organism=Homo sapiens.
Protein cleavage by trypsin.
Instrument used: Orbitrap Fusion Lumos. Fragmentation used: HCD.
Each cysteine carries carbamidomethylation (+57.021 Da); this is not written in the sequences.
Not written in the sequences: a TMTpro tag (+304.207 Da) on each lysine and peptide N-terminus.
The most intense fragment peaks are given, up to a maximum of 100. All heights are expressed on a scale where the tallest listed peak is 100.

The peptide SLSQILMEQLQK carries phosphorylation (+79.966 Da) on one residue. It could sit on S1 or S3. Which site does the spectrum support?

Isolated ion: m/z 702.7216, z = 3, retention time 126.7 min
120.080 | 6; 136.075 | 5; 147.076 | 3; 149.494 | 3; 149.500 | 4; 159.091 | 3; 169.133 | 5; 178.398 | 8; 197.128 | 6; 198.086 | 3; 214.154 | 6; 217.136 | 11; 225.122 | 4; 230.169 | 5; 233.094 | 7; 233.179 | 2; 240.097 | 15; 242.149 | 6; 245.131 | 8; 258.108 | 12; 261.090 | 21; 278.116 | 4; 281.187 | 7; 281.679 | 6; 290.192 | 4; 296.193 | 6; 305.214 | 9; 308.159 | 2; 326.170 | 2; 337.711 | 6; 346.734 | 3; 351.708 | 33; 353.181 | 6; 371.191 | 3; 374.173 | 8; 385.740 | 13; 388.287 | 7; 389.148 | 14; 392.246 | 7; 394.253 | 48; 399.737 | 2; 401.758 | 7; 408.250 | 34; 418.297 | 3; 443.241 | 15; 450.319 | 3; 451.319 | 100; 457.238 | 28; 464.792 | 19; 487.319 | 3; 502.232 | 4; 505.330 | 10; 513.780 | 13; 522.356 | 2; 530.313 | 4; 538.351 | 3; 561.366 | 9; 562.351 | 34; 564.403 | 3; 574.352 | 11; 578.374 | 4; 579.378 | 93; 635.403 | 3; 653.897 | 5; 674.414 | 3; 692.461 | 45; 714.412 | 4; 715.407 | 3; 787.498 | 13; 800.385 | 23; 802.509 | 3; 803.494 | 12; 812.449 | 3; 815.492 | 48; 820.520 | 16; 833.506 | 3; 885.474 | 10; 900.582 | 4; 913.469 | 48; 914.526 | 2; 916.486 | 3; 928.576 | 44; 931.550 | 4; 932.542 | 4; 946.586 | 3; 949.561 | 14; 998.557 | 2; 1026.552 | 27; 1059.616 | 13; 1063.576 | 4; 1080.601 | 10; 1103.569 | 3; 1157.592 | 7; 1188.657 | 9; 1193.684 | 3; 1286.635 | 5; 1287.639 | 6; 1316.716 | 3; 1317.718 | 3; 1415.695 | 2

Position of the modification: S3. Written out: SLS(+79.97)QILMEQLQK. A fit to b1 at 392.246 and b2 at 505.330 is obtained with S3 and not with S1.

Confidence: 0.99
Fragment annotation:
214.154 → internal QI-CO
217.136 → internal LM-CO
233.094 → internal ME-CO
240.097 → internal EQ-H2O
242.149 → internal QI
245.131 → internal LM
258.108 → internal EQ
261.090 → internal ME
281.679 → y2-NH3++
290.192 → y2++
305.214 → whole tag
346.734 → y3++
353.181 → internal EQL-H2O
371.191 → internal EQL
374.173 → internal LME
389.148 → internal MEQ
392.246 → b1
451.319 → y1
487.319 → b2-H2O
502.232 → internal LMEQ
505.330 → b2
561.366 → y2-H2O
562.351 → y2-NH3
574.352 → b3-H3PO4
579.378 → y2
692.461 → y3
800.385 → b4
802.509 → y4-H2O
803.494 → y4-NH3
815.492 → b5-H3PO4
820.520 → y4
885.474 → a5
913.469 → b5
928.576 → b6-H3PO4
931.550 → y5-H2O
932.542 → y5-NH3
949.561 → y5
998.557 → a6
1026.552 → b6
1059.616 → b7-H3PO4
1063.576 → y6-NH3
1080.601 → y6
1157.592 → b7
1188.657 → b8-H3PO4
1193.684 → y7
1286.635 → b8
1287.639 → b8 isotope
1316.716 → b9-H3PO4
1317.718 → b9-H3PO4 isotope